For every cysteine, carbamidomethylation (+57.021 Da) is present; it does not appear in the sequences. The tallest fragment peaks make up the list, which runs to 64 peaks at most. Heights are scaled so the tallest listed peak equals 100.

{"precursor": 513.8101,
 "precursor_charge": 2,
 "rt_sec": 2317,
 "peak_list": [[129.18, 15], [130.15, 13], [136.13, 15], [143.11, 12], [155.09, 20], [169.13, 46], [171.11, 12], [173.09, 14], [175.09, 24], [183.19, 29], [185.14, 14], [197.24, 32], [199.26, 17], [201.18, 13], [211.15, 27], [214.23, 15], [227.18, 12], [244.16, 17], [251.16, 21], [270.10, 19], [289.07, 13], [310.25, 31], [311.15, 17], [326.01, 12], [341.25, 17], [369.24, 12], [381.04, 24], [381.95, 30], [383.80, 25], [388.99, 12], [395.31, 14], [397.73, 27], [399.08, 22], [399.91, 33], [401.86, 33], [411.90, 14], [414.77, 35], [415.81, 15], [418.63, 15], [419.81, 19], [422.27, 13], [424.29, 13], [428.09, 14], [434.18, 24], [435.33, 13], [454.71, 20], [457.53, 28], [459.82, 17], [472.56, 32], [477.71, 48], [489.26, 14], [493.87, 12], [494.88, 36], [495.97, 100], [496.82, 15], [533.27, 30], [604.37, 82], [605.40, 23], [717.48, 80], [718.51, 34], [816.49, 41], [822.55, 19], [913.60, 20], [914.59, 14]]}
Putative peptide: LPVLAVAMGR 99%
Modifications: none | Molecular formula: C46H83N13O11S | Bond coverage: 7 of 9 | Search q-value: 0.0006 | Residues the ladder does not order: A7-G9
What each peak is: 175.09 [y1], 183.19 [a2], 211.15 [b2], 310.25 [b3], 395.31 [a4], 434.18 [y4], 533.27 [y5], 604.37 [y6], 605.40 [y6 M+1], 717.48 [y7], 718.51 [y7 M+1], 816.49 [y8], 913.60 [y9], 914.59 [y9 M+1]

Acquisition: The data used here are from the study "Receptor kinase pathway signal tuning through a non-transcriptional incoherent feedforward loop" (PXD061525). Sample from Arabidopsis thaliana. Conditions of this sample: treatment: CLE45 peptide; material: seedlings; dose: 20 nM; time: 2 h treatment; extract: anti-GFP immunoprecipitate, MAKR5 gel band 60-100 kDa. Proteins were digested with trypsin. Instrument = Orbitrap Fusion. Fragment tolerance: 0.5 m/z.